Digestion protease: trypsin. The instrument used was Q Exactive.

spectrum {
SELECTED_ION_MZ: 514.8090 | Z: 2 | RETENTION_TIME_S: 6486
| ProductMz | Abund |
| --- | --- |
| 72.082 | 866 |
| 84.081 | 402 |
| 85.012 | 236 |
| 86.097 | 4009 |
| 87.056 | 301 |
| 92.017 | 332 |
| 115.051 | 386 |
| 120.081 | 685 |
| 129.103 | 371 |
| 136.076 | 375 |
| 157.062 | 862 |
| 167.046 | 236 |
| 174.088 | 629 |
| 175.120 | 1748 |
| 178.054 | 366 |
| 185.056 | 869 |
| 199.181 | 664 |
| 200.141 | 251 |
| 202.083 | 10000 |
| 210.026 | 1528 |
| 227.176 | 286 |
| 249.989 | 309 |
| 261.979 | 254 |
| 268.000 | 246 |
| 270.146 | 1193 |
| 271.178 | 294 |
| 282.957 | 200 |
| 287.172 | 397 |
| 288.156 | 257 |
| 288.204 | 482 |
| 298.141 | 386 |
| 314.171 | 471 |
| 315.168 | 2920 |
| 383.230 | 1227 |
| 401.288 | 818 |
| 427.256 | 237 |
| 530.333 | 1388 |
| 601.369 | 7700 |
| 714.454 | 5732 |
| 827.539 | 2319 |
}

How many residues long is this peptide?
9 residues long.

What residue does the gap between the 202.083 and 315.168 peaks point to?
Peak-to-peak difference 113.085; matches leucine or isoleucine (L/I), residue mass 113.084.

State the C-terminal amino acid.
The residue is arginine (R).

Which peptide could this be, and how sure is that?
SNLLAELIR
Probability: 0.99
Lower-ranked matches: none close

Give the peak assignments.
mz,ion
86.097,immonium L/I
87.056,immonium N
174.088,a2+
175.120,y1+
185.056,b2-NH3+
199.181,int LL-CO
202.083,b2+
227.176,int LL
271.178,y2-NH3+
287.172,a3+
288.204,y2+
298.141,b3-NH3+
314.171,int LAE
315.168,b3+
401.288,y3+
427.256,int LLAE
530.333,y4+
601.369,y5+
714.454,y6+
827.539,y7+

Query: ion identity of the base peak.
The peak at m/z 202.083 is the ion b2+, which here means the first 2 residues (SN), charge 1+.

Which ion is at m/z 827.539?
The signal at m/z 827.539 corresponds to y7+, namely the last 7 residues (LLAELIR), charge 1+.